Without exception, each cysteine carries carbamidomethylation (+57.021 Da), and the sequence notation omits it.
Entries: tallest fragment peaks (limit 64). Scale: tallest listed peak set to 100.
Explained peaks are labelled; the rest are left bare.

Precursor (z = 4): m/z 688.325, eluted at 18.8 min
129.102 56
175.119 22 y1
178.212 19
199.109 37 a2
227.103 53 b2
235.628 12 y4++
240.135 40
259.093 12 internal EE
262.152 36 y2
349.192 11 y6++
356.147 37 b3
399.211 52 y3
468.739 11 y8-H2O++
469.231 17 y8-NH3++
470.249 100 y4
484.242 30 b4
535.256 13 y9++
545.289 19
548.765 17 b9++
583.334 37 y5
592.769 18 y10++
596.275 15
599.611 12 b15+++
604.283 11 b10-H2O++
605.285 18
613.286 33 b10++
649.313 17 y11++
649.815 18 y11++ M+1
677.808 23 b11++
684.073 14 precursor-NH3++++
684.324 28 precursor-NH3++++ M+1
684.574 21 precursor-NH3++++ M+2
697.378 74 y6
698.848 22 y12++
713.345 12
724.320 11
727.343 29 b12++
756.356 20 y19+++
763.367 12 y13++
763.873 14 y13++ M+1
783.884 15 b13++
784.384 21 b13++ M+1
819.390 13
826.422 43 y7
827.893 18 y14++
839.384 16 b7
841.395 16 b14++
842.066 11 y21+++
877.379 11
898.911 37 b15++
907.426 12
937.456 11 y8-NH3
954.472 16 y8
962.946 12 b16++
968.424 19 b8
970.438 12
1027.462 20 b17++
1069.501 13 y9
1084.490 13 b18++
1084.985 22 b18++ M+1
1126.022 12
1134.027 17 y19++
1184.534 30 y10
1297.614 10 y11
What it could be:
1. PEEKPEEEKEEVIDDQENLAHSR, probability 0.99
Mods: none
Source protein: Histone-lysine N-methyltransferase SETD5 (SETD5, Q9C0A6)
Position in protein: 485-507
Precursor neutral mass: 2749.271 Da
Order not shown by the fragments: P1-E2, P5-E7

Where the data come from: The analysed material came from Homo sapiens. Proteins were digested with trypsin. Acquisition details: instrument Orbitrap Fusion Lumos, fragmentation HCD.